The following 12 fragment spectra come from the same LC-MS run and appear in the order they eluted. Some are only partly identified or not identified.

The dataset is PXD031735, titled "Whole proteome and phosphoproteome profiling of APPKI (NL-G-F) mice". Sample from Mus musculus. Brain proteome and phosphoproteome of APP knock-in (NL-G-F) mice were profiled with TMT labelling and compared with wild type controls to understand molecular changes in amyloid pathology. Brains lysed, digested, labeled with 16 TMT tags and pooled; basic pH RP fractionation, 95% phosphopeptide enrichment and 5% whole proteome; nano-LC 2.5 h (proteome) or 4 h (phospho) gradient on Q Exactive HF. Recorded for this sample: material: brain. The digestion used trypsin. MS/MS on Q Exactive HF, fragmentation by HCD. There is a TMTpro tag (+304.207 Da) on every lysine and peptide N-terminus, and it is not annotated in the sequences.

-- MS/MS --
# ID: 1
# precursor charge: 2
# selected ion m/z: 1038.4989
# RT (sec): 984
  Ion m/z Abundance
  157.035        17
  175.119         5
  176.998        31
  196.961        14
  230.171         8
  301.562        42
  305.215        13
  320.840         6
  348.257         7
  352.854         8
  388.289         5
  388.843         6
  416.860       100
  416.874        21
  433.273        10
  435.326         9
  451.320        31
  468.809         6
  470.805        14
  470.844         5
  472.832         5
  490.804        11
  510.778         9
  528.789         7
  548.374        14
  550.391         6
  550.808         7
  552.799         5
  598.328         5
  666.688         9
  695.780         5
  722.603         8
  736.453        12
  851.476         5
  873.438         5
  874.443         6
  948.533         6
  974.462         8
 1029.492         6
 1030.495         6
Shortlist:
1. QSHSESS(ph)PDGEVK as its M+1 isotope | 75%
2. QSHSES(ph)SPDGEVK as its M+1 isotope | 15%
Organism: Mus musculus
Observed mass: 2074.983 Da (M+1 peak)
Explained peaks (best match):
305.215 → whole tag
433.273 → b(1)+
451.320 → y(1)+
550.391 → y(2)+
552.799 → y(8)-H3PO4++
736.453 → y(4)+
851.476 → y(5)+
873.438 → b(5)+
874.443 → b(5)+ 13C
948.533 → y(6)+
1029.492 → p-NH3++

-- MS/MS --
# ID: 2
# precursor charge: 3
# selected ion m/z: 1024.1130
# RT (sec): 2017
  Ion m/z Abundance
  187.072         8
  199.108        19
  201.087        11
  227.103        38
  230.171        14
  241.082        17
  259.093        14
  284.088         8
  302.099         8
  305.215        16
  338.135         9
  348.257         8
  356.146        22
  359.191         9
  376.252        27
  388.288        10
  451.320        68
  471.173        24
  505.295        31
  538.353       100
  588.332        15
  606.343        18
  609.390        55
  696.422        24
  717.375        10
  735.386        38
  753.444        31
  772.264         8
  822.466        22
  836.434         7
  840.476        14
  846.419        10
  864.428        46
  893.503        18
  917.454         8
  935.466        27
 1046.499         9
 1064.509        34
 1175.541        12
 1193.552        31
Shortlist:
1. AETEEAEEPEEDGEDNAS(ph)GSASK as its M+1 isotope | 95%
Organism: Mus musculus
Observed mass: 3069.317 Da (M+1 peak)
Explained peaks:
187.072 → internal GE
199.108 → internal EP-CO
201.087 → internal EA
227.103 → internal EP
241.082 → internal EE-H2O
259.093 → internal EE
284.088 → internal EDG-H2O
302.099 → internal EDG
305.215 → whole tag
338.135 → internal EEP-H2O
348.257 → a(1)+
356.146 → internal EEP
376.252 → b(1)+
451.320 → y(1)+
471.173 → internal PEED
505.295 → b(2)+
538.353 → y(2)+
588.332 → b(3)-H2O+
606.343 → b(3)+
609.390 → y(3)+
696.422 → y(4)+
717.375 → b(4)-H2O+
735.386 → b(4)+
753.444 → y(5)+
822.466 → y(6)-H3PO4+
836.434 → a(5)+
846.419 → b(5)-H2O+
864.428 → b(5)+
893.503 → y(7)-H3PO4+
917.454 → b(6)-H2O+
935.466 → b(6)+
1046.499 → b(7)-H2O+
1064.509 → b(7)+
1175.541 → b(8)-H2O+
1193.552 → b(8)+

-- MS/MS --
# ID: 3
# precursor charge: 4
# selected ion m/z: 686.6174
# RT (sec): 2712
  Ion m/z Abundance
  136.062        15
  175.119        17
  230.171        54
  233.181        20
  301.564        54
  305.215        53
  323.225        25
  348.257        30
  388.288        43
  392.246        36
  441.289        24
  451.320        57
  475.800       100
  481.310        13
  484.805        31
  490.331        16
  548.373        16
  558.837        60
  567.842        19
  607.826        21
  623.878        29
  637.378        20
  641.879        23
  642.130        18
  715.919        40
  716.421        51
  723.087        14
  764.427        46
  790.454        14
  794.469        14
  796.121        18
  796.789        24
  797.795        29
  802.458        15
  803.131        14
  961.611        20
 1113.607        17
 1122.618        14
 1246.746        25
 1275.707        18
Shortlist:
1. SGKS(ph)PS(ph)PSPTSPGSLRK as its M+1 isotope | 80%
2. SGKS(ph)PSPS(ph)PTSPGSLRK as its M+1 isotope | 5%
Organism: Mus musculus
Observed mass: 2742.440 Da (M+1 peak)
Explained peaks (best match):
305.215 → whole tag
392.246 → b(1)+
441.289 → b(3)++
451.320 → y(1)+
475.800 → b(4)-H3PO4++
481.310 → y(6)++
607.826 → b(6)-H3PO4++
623.878 → y(9)++
715.919 → y(11)++
716.421 → y(11)++ 13C
961.611 → y(6)+
1246.746 → y(9)+

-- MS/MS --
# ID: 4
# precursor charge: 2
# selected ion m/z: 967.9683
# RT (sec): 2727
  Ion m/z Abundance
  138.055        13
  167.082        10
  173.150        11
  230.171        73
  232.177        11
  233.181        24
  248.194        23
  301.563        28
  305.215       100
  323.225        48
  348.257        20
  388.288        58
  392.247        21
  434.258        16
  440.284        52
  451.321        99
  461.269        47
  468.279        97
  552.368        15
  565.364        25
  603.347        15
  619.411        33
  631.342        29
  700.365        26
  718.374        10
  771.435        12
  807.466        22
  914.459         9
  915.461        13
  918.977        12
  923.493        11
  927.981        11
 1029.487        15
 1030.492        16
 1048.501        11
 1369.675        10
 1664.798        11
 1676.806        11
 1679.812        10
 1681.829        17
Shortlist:
1. YYS(ph)VDDNQNK as its M+1 isotope | 98%
Organism: Mus musculus
Observed mass: 1933.922 Da (M+1 peak)
Explained peaks:
305.215 → whole tag
440.284 → a(1)+
451.321 → y(1)+
468.279 → b(1)+
565.364 → y(2)+
603.347 → a(2)+
631.342 → b(2)+
700.365 → b(3)-H3PO4+
807.466 → y(4)+
914.459 → b(5)-H3PO4+
915.461 → b(5)-H3PO4+ 13C
1029.487 → b(6)-H3PO4+
1030.492 → b(6)-H3PO4+ 13C

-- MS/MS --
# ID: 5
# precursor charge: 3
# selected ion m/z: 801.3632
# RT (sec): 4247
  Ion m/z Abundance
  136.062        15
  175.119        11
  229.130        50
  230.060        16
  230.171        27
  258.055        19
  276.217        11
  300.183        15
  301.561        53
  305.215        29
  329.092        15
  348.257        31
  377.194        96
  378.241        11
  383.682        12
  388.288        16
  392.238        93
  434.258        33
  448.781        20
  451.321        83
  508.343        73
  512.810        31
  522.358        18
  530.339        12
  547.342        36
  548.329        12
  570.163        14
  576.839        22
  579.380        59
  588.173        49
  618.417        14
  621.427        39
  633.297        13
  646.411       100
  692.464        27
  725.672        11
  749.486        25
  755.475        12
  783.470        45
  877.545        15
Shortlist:
1. RS(ph)SS(ph)S(ph)TM(ox)LDGAGALGK | 10%
2. RS(ph)SSS(ph)T(ph)M(ox)LDGAGALGK | 10%
3. RS(ph)S(ph)S(ph)STM(ox)LDGAGALGK | 10%
4. RS(ph)S(ph)SS(ph)TM(ox)LDGAGALGK | 10%
Observed mass: 2401.068 Da
Explained peaks (best match):
305.215 → whole tag
451.321 → y(1)+
508.343 → y(2)+
530.339 → b(2)-H3PO4+
621.427 → y(3)+
692.464 → y(4)+
749.486 → y(5)+
877.545 → y(7)+

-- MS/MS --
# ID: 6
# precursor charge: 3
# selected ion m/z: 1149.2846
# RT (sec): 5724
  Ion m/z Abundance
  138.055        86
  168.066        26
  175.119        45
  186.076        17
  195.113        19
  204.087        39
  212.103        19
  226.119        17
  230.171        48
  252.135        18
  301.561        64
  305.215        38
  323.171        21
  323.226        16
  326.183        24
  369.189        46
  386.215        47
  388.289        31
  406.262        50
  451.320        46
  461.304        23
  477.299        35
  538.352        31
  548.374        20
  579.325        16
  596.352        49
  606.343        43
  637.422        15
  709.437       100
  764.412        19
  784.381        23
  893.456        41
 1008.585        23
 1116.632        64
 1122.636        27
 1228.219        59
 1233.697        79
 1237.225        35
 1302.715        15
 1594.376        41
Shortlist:
1. TAEGTEPKPQ(deam)GAIRS(ph)PQGLELPLPNR | 80%
2. TAEGTEPKPQGAIRS(ph)PQGLELPLPNR as its M+1 isotope | 10%
Organism: Mus musculus
Observed mass: 3444.832 Da
Explained peaks (best match):
175.119 → y(1)+
212.103 → internal PN
226.119 → internal PQ
305.215 → whole tag
369.189 → y(3)-NH3+
386.215 → y(3)+
406.262 → b(1)+
477.299 → b(2)+
579.325 → y(5)-NH3+
596.352 → y(5)+
606.343 → b(3)+
709.437 → y(6)+
764.412 → b(5)+
893.456 → b(6)+
1008.585 → y(9)+
1116.632 → p-H3PO4+++
1228.219 → y(20)-H3PO4++
1233.697 → y(11)+
1302.715 → y(12)-H3PO4+

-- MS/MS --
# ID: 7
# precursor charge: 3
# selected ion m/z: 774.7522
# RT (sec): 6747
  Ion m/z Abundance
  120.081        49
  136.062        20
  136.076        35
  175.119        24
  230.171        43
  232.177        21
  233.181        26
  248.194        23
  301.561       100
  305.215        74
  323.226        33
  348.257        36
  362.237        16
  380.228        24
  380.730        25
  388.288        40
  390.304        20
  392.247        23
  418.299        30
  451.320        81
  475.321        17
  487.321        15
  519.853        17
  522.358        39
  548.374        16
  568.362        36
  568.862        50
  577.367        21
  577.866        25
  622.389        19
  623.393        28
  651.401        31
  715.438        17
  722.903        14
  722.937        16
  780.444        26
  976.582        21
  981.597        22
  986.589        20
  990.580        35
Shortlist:
1. IS(ph)KFS(ph)PIEEAK as its M+1 isotope | 99%
Organism: Mus musculus
Observed mass: 2321.235 Da (M+1 peak)
Explained peaks:
120.081 → imm(F)
305.215 → whole tag
390.304 → a(1)+
418.299 → b(1)+
451.320 → y(1)+
487.321 → b(2)-H3PO4+
522.358 → y(2)+
651.401 → y(3)+
780.444 → y(4)+
990.580 → y(6)+

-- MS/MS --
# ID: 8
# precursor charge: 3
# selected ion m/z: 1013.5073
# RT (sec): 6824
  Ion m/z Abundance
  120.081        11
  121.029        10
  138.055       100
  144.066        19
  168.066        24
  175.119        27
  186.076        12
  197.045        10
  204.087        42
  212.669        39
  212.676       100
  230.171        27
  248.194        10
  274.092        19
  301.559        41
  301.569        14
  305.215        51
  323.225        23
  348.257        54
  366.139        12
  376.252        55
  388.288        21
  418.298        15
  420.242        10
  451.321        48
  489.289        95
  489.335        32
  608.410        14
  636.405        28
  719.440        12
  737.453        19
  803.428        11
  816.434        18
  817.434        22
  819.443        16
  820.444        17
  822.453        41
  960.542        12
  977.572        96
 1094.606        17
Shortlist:
1. ALFTLEDGDS(ph)PSQSLDPGESKR as its M+1 isotope | 50%
2. ALFTLEDGDSPSQS(ph)LDPGESKR as its M+1 isotope | 20%
3. ALFTLEDGDSPS(ph)QSLDPGESKR as its M+1 isotope | 15%
Organism: Mus musculus
Observed mass: 3037.500 Da (M+1 peak)
Explained peaks (best match):
120.081 → imm(F)
175.119 → y(1)+
305.215 → whole tag
348.257 → a(1)+
376.252 → b(1)+
489.289 → y(6)++
489.335 → b(2)+
608.410 → a(3)+
636.405 → b(3)+
719.440 → b(4)-H2O+
737.453 → b(4)+
960.542 → y(6)-NH3+
977.572 → y(6)+
1094.606 → b(7)+

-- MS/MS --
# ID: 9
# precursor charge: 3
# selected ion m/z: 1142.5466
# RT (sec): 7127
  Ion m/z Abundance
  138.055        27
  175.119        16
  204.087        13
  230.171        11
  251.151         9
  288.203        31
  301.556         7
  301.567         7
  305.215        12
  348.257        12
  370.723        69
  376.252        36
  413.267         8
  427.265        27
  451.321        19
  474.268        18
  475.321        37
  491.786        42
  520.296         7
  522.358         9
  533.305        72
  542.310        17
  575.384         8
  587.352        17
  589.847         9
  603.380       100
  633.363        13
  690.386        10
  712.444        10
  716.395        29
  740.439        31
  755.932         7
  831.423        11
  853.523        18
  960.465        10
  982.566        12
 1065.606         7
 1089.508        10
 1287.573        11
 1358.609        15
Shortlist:
1. AVQHLQ(deam)T(ph)ISNLSENQASEEEDELGELR as its M+1 isotope | 90%
Organism: Mus musculus
Observed mass: 3424.618 Da (M+1 peak)
Explained peaks:
175.119 → y(1)+
251.151 → internal HL
288.203 → y(2)+
305.215 → whole tag
348.257 → a(1)+
370.723 → b(4)++
376.252 → b(1)+
427.265 → b(5)++
474.268 → y(4)+
475.321 → b(2)+
491.786 → b(6)++
533.305 → b(7)-H3PO4++
575.384 → a(3)+
587.352 → y(5)+
589.847 → b(8)-H3PO4++
603.380 → b(3)+
633.363 → b(9)-H3PO4++
690.386 → b(10)-H3PO4++
712.444 → a(4)+
716.395 → y(6)+
740.439 → b(4)+
831.423 → y(7)+
853.523 → b(5)+
960.465 → y(8)+
982.566 → b(6)+
1065.606 → b(7)-H3PO4+
1089.508 → y(9)+
1287.573 → y(11)-H2O+
1358.609 → y(12)-H2O+

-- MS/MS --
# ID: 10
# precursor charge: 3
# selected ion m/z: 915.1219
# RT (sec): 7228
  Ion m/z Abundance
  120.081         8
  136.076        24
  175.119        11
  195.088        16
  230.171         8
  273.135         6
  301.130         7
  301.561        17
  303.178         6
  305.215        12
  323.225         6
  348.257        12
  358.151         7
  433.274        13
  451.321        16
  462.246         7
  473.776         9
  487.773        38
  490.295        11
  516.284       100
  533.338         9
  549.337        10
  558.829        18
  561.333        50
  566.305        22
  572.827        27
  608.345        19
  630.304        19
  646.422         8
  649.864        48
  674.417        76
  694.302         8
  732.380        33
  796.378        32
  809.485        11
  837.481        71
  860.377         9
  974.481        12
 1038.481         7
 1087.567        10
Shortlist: unidentified
Observed mass: 2742.344 Da

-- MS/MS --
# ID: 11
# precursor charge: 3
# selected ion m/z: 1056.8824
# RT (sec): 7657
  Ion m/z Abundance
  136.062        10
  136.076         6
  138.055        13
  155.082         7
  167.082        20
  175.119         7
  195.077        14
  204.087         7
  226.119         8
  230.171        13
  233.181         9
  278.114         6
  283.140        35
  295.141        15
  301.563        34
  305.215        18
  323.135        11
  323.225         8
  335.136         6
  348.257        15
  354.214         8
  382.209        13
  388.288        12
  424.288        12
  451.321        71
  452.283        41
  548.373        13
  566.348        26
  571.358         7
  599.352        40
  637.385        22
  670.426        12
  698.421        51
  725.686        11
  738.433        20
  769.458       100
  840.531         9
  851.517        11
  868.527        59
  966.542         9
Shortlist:
1. FFVAVPGQVIS(ph)PQSSSGGADLTADK as its M+2 isotope | 50%
2. FFVAVPGQVISPQSS(ph)SGGADLTADK as its M+2 isotope | 10%
3. FFVAVPGQVISPQSSS(ph)GGADLTADK as its M+2 isotope | 10%
4. FFVAVPGQVISPQS(ph)SSGGADLTADK as its M+2 isotope | 10%
Observed mass: 3167.625 Da (M+2 peak)
Explained peaks (best match):
155.082 → internal PG
226.119 → internal PQ
283.140 → internal PGQ
305.215 → whole tag
382.209 → internal VPGQ
424.288 → a(1)+
451.321 → y(1)+
452.283 → b(1)+
566.348 → y(2)+
571.358 → a(2)+
599.352 → b(2)+
637.385 → y(3)+
670.426 → a(3)+
698.421 → b(3)+
738.433 → y(4)+
769.458 → b(4)+
840.531 → a(5)+
851.517 → y(5)+
868.527 → b(5)+
966.542 → y(6)+

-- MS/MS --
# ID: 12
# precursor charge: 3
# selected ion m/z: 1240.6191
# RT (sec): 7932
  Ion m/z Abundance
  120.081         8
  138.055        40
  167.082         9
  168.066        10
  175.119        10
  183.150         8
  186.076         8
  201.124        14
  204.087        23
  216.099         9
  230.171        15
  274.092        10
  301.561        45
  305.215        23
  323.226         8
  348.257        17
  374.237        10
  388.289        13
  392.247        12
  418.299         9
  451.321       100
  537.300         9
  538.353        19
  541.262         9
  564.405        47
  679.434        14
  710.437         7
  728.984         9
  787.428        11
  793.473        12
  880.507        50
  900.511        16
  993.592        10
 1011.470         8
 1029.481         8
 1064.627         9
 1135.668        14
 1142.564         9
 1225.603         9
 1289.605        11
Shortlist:
1. SYSSS(ph)SGSLM(ox)PSLENLDLSQVAAISNDLK as its M+2 isotope | 20%
2. SYSS(ph)SSGSLM(ox)PSLENLDLSQVAAISNDLK as its M+2 isotope | 20%
3. SYSSSS(ph)GSLM(ox)PSLENLDLSQVAAISNDLK as its M+2 isotope | 15%
4. SYS(ph)SSSGSLM(ox)PSLENLDLSQVAAISNDLK as its M+2 isotope | 15%
Observed mass: 3718.835 Da (M+2 peak)
Explained peaks (best match):
201.124 → internal SL
216.099 → internal SQ
305.215 → whole tag
392.247 → b(1)+
451.321 → y(1)+
537.300 → b(2)-H2O+
541.262 → internal PSLEN
564.405 → y(2)+
679.434 → y(3)+
793.473 → y(4)+
880.507 → y(5)+
993.592 → y(6)+
1029.481 → b(8)-H3PO4+
1064.627 → y(7)+
1135.668 → y(8)+
1142.564 → b(9)-H3PO4+
1289.605 → b(10)-H3PO4+